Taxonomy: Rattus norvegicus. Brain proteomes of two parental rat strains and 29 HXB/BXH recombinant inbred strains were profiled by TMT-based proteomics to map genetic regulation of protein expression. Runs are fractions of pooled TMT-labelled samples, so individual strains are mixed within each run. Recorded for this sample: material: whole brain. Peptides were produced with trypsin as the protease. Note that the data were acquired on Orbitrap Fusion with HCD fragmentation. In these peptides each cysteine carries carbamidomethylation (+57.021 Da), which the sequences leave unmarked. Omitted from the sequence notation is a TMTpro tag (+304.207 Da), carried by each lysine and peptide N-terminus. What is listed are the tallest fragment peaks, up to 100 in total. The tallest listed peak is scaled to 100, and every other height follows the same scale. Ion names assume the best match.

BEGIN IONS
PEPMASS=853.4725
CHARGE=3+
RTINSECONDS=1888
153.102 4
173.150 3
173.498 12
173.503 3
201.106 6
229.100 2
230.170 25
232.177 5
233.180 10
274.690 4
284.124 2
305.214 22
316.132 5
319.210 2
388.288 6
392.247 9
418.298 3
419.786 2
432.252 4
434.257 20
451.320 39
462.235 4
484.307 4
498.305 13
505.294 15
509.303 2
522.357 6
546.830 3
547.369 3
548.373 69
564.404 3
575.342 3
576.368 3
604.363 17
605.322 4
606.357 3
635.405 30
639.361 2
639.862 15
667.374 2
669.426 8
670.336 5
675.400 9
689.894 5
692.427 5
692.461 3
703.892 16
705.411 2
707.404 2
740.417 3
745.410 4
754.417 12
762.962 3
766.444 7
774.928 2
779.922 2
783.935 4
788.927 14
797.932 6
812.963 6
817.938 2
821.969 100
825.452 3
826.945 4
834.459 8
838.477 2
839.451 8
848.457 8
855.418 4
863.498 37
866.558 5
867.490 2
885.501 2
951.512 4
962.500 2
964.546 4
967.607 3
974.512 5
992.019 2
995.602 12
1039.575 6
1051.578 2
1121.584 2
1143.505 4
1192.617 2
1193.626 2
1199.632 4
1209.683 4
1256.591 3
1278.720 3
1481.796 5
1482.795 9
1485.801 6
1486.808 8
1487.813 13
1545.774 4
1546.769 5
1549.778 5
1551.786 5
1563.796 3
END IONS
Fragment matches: 201.106 -> PM-CO internal | 229.100 -> PM internal | 274.690 -> y2++ | 284.124 -> EPG internal | 305.214 -> whole tag | 316.132 -> PMS internal | 432.252 -> y5++ | 434.257 -> b1 | 451.320 -> y1 | 498.305 -> b3++ | 546.830 -> b4++ | 548.373 -> y2 | 575.342 -> b5++ | 635.405 -> y3 | 639.862 -> b6++ | 703.892 -> b7++ | 745.410 -> b8-H2O++ | 754.417 -> b8++ | 766.444 -> y4 | 788.927 -> b9-H2O++ | 797.932 -> b9++ | 839.451 -> b10-H2O++ | 848.457 -> b10++ | 863.498 -> y5 | 866.558 -> b2 | 962.500 -> b12++ | 964.546 -> y6 | 967.607 -> a3 | 995.602 -> b3 | 1051.578 -> y7 | 1278.720 -> b6 | 1546.769 -> y12-NH3 | 1563.796 -> y12
Suggested sequence: EKEPGEQTSTPMSPK [very high, 99%]
PTMs: only the fixed ones
Mass error: +3.0 ppm
Intensity explained: 47%
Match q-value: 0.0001
Protein's organism: Rattus norvegicus
Observed mass: 2557.396 Da
Stretches of unproven order: none